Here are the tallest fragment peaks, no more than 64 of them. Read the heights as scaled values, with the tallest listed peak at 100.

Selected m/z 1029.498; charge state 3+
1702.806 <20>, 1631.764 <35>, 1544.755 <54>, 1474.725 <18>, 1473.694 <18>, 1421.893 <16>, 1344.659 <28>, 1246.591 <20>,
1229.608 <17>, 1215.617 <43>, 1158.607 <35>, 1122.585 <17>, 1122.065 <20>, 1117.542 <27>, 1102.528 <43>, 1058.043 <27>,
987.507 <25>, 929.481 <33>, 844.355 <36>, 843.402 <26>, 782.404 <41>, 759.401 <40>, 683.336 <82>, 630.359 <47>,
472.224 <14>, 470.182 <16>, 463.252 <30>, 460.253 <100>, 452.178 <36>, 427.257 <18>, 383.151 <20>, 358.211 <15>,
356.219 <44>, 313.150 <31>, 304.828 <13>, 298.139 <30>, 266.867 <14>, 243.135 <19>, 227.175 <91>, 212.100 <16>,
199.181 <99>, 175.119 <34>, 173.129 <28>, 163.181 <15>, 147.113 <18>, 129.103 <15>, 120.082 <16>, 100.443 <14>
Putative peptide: (-17.03)-QDVGSM(+15.99)QVQGGALRDVTVESTFVGYSQTK
Confidence in the match: good
Mods: cyclisation to pyroglutamate on the N-terminus and oxidation on M6
Chemical formula: C131H208N36O48S
Matched intensity: 32%
From protein: Alanine--tRNA ligase (alaS, O34526)
Location: 438-466
Protein's organism: Bacillus subtilis
Fragment ions: immonium F = 120.082, y1-H2O = 129.103, y1 = 147.113, a3 = 298.139, y3-H2O = 358.211, b4 = 383.151, b5-H2O = 452.178, y4 = 463.252, b5 = 470.182, y6 = 683.336, y7 = 782.404, b8 = 844.355, y8 = 929.481, y20++ = 1058.043, y10 = 1117.542, y21++ = 1122.065, y11 = 1246.591

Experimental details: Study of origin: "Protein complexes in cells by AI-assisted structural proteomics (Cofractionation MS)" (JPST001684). Sample origin: Bacillus subtilis subsp. subtilis str. 168. Sample details: strain: 168. Proteolysis was carried out with trypsin. Mass spectrometer used: Q Exactive.